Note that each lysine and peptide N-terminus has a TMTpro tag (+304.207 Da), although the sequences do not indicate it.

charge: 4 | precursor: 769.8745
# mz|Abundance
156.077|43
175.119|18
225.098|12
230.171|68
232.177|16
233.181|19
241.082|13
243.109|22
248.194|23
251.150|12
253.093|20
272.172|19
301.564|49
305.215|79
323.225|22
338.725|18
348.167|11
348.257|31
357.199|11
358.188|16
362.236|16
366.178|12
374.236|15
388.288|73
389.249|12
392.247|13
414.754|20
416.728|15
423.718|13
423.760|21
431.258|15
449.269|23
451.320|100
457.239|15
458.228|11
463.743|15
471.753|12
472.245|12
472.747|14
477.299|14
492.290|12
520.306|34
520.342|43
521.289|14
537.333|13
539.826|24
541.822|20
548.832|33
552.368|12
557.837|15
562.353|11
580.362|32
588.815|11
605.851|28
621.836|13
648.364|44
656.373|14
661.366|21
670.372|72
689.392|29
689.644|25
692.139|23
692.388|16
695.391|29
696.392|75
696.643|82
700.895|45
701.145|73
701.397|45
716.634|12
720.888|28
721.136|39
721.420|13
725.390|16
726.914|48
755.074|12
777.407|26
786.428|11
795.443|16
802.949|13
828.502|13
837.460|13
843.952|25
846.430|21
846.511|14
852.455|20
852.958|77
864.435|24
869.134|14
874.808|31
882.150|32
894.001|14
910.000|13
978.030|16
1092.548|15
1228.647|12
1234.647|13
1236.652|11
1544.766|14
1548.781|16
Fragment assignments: tag ion at 305.22; y3-H3PO4++ at 338.73; int. LHD at 366.18; b1 at 392.25; y1 at 451.32; b3++ at 477.30; y2-H3PO4 at 520.34; b4++ at 541.82; b5++ at 605.85; b6-H2O++ at 661.37; b6++ at 670.37; b7++ at 726.91; b8++ at 795.44; b9-H2O++ at 843.95; b9++ at 852.96; b11++ at 978.03
Top candidate: SKEEQELHDIHS[Phospho]T[Phospho]RS[Phospho]K
Estimated probability: 70%

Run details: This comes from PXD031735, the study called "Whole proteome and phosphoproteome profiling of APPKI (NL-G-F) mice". Source organism: Mus musculus. Sample details: material: brain. Cleavage enzyme: trypsin. The instrument was Q Exactive HF, and the fragmentation method was HCD.